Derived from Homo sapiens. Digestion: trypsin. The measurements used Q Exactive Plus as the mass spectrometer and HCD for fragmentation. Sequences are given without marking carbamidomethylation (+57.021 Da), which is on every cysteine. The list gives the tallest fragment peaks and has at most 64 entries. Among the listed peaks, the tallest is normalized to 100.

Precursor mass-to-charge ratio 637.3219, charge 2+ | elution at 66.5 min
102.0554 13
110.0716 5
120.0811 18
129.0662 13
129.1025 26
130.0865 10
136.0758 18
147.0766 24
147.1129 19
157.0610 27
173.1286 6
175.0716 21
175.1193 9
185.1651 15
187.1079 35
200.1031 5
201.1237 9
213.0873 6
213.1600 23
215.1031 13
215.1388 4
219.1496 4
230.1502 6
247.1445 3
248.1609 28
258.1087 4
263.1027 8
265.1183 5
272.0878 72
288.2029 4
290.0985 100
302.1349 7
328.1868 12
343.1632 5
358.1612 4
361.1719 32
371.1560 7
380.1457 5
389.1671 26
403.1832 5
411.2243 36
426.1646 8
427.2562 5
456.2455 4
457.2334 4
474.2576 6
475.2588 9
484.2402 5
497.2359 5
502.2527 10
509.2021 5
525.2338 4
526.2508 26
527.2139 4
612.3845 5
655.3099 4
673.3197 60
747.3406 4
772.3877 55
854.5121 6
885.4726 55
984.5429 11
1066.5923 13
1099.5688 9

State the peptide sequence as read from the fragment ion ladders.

From precursor m/z 637.3219 and charge 2+, the neutral mass comes to 1272.629 Da.

y series, C-terminal residue first, counted from water plus a proton (19.018):
y1 147.1129: +128.0951 = K
y2 248.1609: +101.0480 = T
y3 411.2243: +163.0634 = Y
y4 526.2508: +115.0265 = D
y5 673.3197: +147.0689 = F
y6 772.3877: +99.0680 = V
y7 885.4726: +113.0849 = L/I
y8 984.5429: +99.0703 = V
y9 1099.5688: +115.0259 = D
What remains between the final y ion and the whole peptide (MH+)? 174.07 = perhaps S + S

b ladder from the N-terminus, baseline proton = 1.007:
b2 175.0716: +174.0643 = perhaps S + S
b3 290.0985: +115.0269 = D
b4 389.1671: +99.0686 = V
b5 502.2527: +113.0856 = L/I

Result: [174.0643]DVLVFDYTK, incomplete where a mass is shown. L = Leu or Ile.

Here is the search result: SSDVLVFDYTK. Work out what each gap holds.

SS weighs 174.064, for the gap of 174.0643.
The whole peptide comes to 1272.624 Da, against 1272.629 measured.

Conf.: confident
Ions assigned: 120.0811 imm. F, 129.1025 y1-H2O, 130.0865 y1-NH3, 136.0758 imm. Y, 147.0766 a2, 147.1129 y1, 157.0610 b2-H2O, 175.0716 b2, 185.1651 internal VL-CO, 187.1079 internal DV-CO, 213.1600 internal VL, 215.1031 internal DV, 219.1496 internal VF-CO, 230.1502 y2-H2O, 247.1445 internal VF, 248.1609 y2, 263.1027 internal FD, 265.1183 internal YT, 272.0878 b3-H2O, 290.0985 b3, 302.1349 internal SDV, 328.1868 internal DVL, 361.1719 a4, 371.1560 b4-H2O, 380.1457 internal DYT, 389.1671 b4, 411.2243 y3, 426.1646 internal FDY, 427.2562 internal DVLV, 474.2576 a5, 475.2588 internal LVFD, 484.2402 b5-H2O, 502.2527 b5, 525.2338 internal VFDY, 526.2508 y4, 527.2139 internal FDYT, 655.3099 y5-H2O, 673.3197 y5, 772.3877 y6, 885.4726 y7, 984.5429 y8, 1099.5688 y9